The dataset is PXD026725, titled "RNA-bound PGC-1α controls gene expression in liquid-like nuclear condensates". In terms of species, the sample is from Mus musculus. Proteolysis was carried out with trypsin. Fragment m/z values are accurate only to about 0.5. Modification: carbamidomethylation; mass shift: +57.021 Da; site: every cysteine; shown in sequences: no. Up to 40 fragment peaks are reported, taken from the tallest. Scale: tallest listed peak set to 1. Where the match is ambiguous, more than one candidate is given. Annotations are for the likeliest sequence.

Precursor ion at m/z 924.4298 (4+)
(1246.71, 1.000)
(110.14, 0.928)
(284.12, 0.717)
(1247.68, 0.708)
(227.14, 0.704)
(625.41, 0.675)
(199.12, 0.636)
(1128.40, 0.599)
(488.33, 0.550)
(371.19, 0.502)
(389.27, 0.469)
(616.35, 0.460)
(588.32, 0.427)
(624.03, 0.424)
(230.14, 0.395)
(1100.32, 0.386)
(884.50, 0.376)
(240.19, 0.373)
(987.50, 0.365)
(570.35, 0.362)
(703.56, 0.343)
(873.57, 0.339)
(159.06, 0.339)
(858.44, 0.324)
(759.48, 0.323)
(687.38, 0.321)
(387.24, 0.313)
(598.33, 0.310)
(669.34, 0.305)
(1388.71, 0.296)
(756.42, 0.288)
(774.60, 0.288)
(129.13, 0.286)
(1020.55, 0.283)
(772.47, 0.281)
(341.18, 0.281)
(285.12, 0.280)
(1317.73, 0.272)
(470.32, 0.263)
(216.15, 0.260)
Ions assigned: 389.27 y3 | 488.33 y4 | 625.41 y5 | 772.47 y6 | 873.57 y7 | 1020.55 y8 | 1246.71 y10 | 624.03 y10²⁺ | 1317.73 y11 | 1388.71 y12 | 759.48 y13²⁺ | 1128.40 y20²⁺ | 387.24 b4 | 616.35 b6 | 687.38 b7 | 774.60 b8 | 129.13 y1-H2O | 240.19 b3-H2O | 598.33 b6-H2O | 669.34 b7-H2O | 756.42 b8-H2O | 884.50 b9-H2O | 159.06 a2 | 230.14 a3 | 470.32 b5-H2O or y4-H2O | 110.14 Imm-H | 1247.68 y10 iso1
Suggested sequence: VSAETQASQPEGPGTGPMEEGHEAAPEFTFHVEIK - 0.90
Modified residues: none; Chemical formula: C160H240N42O57S; Matched intensity: 67%; Bond coverage: 15 of 34; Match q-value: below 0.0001; Source protein: Microtubule-associated protein tau (Mapt, P10637); Location: 252-286; Species: Mus musculus